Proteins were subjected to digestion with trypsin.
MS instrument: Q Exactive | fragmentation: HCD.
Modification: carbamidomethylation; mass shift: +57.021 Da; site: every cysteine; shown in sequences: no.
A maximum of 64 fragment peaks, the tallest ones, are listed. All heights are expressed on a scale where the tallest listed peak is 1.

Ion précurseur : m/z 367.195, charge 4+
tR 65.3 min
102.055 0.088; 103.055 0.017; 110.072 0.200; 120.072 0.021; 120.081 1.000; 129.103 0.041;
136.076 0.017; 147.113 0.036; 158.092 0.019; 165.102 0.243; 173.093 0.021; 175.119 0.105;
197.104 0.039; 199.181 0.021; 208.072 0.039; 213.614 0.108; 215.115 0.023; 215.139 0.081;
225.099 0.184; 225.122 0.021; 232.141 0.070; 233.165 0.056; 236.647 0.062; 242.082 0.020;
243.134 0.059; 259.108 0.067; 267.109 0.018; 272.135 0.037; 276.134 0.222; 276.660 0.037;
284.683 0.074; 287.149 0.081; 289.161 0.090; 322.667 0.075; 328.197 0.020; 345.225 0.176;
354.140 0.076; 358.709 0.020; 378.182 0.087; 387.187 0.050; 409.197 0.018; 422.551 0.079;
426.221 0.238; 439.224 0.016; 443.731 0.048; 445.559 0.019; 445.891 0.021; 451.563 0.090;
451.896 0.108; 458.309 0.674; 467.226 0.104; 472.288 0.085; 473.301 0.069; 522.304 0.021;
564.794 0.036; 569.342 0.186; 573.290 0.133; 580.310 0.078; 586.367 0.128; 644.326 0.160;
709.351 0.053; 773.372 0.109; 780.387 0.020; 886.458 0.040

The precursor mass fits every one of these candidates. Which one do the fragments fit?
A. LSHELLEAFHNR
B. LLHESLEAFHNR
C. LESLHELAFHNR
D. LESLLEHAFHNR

Choice A, LSHELLEAFHNR.

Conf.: near certain
Fragment matches:
120.08	Imm-F
426.22	y3
110.07	Imm-H
225.10	internal-SH
644.33	y5
573.29	y4
773.37	y6
451.90	y11+++ isotope
213.61	y3++
175.12	y1
467.23	b4
451.56	y11+++
289.16	y2
102.06	Imm-E
378.18	y6-H2O++
215.14	internal-EL-CO
287.15	y4++
422.55	y10+++
580.31	b5
354.14	internal-SHE
322.67	y5++
243.13	internal-EL
387.19	y6++
443.73	y7++
886.46	y7
197.10	internal-SH-CO
272.14	y2-NH3
564.79	y9++
225.12	internal-EL-H2O
158.09	y1-NH3
409.20	y3-NH3
267.11	internal-HE